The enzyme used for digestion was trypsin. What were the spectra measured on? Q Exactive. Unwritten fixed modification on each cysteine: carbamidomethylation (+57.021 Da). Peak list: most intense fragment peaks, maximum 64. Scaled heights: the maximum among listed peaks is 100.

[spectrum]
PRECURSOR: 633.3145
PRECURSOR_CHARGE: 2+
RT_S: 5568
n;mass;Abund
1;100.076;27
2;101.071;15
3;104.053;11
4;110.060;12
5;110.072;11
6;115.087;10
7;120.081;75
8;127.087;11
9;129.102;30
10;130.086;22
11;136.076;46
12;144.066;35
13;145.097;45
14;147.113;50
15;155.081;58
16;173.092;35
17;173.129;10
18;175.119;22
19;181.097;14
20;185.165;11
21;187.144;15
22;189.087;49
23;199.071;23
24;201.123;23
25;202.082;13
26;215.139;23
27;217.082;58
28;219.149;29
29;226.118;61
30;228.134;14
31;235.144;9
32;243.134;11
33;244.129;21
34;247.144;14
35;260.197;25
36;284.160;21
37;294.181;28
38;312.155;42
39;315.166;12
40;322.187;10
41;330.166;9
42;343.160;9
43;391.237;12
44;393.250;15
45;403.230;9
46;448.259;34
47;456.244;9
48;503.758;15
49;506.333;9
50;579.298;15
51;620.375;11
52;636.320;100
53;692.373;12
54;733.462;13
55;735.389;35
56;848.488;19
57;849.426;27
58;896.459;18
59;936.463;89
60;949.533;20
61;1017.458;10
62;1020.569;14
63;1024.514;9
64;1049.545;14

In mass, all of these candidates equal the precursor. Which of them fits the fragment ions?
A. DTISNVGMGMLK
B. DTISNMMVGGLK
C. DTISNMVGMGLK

DTISNVGMGMLK, labeled A. Matched b and y ions stand at 12 for A, 8 for B and 9 for C.

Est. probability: 99%
Interpreted peaks:
104.053 imm M
129.102 y1-H2O
130.086 y1-NH3
147.113 y1
189.087 a2
199.071 b2-H2O
217.082 b2
260.197 y2
312.155 b3-H2O
330.166 b3
391.237 y3
448.259 y4
579.298 y5
636.320 y6
735.389 y7
849.426 y8
936.463 y9
1049.545 y10
Likely also present: ATAATDLNLVFK (2+, m/z 632.35): b2 173.092, b3 244.129, y2 294.181, b4 315.166, y3 393.250, y4 506.333, y5 620.375, y6 733.462, y7 848.488, y8 949.533, y9 1020.569